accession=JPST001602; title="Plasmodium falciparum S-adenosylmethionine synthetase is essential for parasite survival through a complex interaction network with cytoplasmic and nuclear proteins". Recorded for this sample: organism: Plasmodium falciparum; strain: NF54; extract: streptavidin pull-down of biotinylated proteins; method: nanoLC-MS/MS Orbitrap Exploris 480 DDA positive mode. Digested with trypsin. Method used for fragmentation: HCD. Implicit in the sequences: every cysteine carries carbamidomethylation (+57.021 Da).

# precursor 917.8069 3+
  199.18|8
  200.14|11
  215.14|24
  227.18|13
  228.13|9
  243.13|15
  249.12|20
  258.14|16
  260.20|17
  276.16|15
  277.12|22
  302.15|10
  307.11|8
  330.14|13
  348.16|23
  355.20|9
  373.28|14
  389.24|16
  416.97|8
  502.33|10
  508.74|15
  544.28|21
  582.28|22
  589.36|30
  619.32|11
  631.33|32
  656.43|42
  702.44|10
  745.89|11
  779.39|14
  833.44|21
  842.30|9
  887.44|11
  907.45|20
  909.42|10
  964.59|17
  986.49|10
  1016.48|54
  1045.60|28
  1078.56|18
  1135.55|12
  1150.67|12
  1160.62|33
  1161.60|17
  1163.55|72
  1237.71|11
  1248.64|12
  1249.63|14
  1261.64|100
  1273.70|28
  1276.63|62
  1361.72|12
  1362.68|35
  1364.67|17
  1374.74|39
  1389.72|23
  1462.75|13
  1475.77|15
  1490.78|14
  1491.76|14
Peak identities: [(276.16, "y2 +EK"), (779.39, "y6"), (907.45, "y7 +Q"), (1261.64, "y11"), (631.33, "y11^2"), (1362.68, "y12 +T"), (1475.77, "y13 +I"), (619.32, "b5"), (887.44, "b8 +PNG"), (1016.48, "b9 +E"), (508.74, "b9^2"), (1163.55, "b10 +F"), (582.28, "b10^2"), (1276.63, "b11 +L"), (1389.72, "b12 +I"), (1490.78, "b13 +T"), (745.89, "b13^2"), (258.14, "y2-H2O"), (1135.55, "a10"), (1248.64, "a11"), (1361.72, "a12"), (199.18, "int(LI-CO)"), (215.14, "int(IT)"), (227.18, "int(LI)"), (355.20, "int(PSGI)")]
Peptide: RIDFSPNGEFLITPSGIQFEQVEK
Posterior probability: 0.90
Molecular formula: C125H191N31O39 | Precursor error: +2.7 ppm | Explained intensity: 51% | Cleavages seen: 10 of 23 | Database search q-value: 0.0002 | Measured neutral mass: 2750.399 Da | Order taken from the database: R1-S5, P6-G8, P14-I17, F19-V22, E23-K24
Probable co-eluting peptide: EFALTLDSQQISLLEK (2+, m/z 918.00): b2 277.12, b3 348.16, y3 389.24, y5 589.36, y6 702.44, y10 1160.62, y11 1273.70, y12 1374.74